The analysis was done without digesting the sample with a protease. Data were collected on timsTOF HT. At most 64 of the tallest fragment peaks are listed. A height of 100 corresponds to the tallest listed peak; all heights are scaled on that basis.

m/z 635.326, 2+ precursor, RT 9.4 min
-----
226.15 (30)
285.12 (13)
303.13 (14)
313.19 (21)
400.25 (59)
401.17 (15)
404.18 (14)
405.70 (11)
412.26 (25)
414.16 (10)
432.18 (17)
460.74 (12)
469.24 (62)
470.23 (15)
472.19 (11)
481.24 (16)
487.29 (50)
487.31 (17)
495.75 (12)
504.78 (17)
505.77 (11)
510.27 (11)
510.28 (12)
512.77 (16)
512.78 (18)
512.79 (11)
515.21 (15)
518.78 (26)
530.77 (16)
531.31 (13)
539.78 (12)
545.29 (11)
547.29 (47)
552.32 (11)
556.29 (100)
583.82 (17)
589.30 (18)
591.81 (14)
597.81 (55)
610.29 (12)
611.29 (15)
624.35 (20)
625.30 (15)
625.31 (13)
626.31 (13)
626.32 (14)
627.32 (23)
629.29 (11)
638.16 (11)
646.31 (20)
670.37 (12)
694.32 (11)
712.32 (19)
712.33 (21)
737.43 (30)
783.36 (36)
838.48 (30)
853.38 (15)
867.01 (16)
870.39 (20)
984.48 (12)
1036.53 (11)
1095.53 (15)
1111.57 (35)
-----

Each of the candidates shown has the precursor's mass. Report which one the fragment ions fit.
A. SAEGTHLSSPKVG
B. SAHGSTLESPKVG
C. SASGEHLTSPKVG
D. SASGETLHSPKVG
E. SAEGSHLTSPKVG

Answer: D
The matched b and y ions number 9 for A, 9 for B, 14 for C, 16 for D and 12 for E.

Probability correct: 99%
Matched peaks: 285.12 is b_4-H2O, 303.13 is b_4, 313.19 is int(SPK), 400.25 is y_4, 404.18 is a_5, 412.26 is int(SPKV), 414.16 is b_5-H2O, 432.18 is b_5, 481.24 is int(ETLH), 487.29 is y_5, 512.77 is y_10 2+, 515.21 is b_6-H2O, 547.29 is y_11-H2O 2+, 556.29 is y_11 2+, 589.30 is b_12-NH3 2+, 591.81 is y_12 2+, 597.81 is b_12 2+, 624.35 is y_6, 626.32 is parent-H2O 2+, 646.31 is b_7, 737.43 is y_7, 783.36 is b_8, 838.48 is y_8, 870.39 is b_9, 1095.53 is b_11, 1111.57 is y_11